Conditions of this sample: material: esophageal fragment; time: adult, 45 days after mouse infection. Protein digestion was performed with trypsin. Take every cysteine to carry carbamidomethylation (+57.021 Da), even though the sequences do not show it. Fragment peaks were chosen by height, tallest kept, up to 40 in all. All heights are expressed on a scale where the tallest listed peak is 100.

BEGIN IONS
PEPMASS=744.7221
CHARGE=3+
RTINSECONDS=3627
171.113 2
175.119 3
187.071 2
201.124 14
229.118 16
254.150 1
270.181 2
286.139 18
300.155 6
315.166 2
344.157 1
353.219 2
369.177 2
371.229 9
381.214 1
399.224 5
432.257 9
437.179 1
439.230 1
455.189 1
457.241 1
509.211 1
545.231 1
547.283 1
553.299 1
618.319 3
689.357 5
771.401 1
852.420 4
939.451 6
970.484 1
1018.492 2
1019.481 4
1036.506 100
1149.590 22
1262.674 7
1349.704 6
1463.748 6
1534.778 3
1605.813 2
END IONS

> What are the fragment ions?
1036.506 y9+
1149.590 y10+
286.139 b3+
229.118 b2+
201.124 a2+
371.229 a4+
432.257 y3+
1262.674 y11+
1349.704 y12+
939.451 y8+
1463.748 y13+
300.155 internal EGI
399.224 b4+
689.357 y6+
852.420 y7+
1019.481 y9-NH3+
618.319 y5+
1534.778 y14+
175.119 y1+
187.071 internal EG
315.166 internal NSL
1018.492 y9-H2O+
1605.813 y15+
171.113 internal GI
270.181 internal GIV
547.283 y4+
381.214 b4-H2O+
970.484 b10+
344.157 internal AANS

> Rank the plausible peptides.
VEGIVEAANSLLPSYAADKER (secure)